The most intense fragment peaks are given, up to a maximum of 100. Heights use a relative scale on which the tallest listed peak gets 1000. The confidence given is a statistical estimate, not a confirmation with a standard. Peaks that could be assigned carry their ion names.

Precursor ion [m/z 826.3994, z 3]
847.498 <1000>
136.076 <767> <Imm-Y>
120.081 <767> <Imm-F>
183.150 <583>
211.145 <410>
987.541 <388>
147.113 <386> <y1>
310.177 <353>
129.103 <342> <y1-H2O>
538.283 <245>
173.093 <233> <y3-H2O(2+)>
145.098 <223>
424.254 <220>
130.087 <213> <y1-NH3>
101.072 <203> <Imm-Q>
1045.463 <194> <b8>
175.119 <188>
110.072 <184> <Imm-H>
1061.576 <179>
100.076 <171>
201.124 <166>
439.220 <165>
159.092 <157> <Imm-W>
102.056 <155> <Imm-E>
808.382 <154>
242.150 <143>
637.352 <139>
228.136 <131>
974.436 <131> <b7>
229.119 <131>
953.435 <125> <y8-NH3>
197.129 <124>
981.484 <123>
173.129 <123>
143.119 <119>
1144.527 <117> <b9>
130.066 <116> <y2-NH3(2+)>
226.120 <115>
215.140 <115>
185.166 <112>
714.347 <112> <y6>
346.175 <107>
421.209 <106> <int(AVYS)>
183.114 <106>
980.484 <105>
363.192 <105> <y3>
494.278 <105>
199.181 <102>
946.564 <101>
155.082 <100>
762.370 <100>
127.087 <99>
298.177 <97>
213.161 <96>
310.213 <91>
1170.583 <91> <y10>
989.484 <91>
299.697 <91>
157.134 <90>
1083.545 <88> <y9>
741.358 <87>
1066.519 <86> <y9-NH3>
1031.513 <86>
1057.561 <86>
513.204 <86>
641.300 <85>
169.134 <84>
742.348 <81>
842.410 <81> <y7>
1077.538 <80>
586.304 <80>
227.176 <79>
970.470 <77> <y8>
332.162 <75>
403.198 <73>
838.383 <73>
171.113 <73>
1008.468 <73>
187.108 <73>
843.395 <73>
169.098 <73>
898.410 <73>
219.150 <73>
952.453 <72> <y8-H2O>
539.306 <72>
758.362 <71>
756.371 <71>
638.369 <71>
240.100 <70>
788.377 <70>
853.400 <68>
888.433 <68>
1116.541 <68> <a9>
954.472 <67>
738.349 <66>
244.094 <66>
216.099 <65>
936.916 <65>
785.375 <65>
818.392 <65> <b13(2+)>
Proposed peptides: {"FWIHM(+15.99)QDAVYSLQQFGFSEK": "near certain"}
Modified residues: oxidation on M5; Calculated monoisotopic mass: 2476.1522 Da; Intensity explained: 34%; Bond coverage: 10 of 19; Protein: Lipid scramblase CLPTM1L (CLPTM1L, Q96KA5); Position in protein: 251-270; Taxon: Homo sapiens; Stretches of unproven order: F1-D7, F15-F17, S18-E19

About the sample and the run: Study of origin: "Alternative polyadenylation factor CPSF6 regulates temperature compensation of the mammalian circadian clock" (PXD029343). The sample comes from Homo sapiens. Sample conditions: strain: U-2 OS; material: cells. Digestion protease: trypsin. MS instrument: Q Exactive HF | fragmentation: HCD.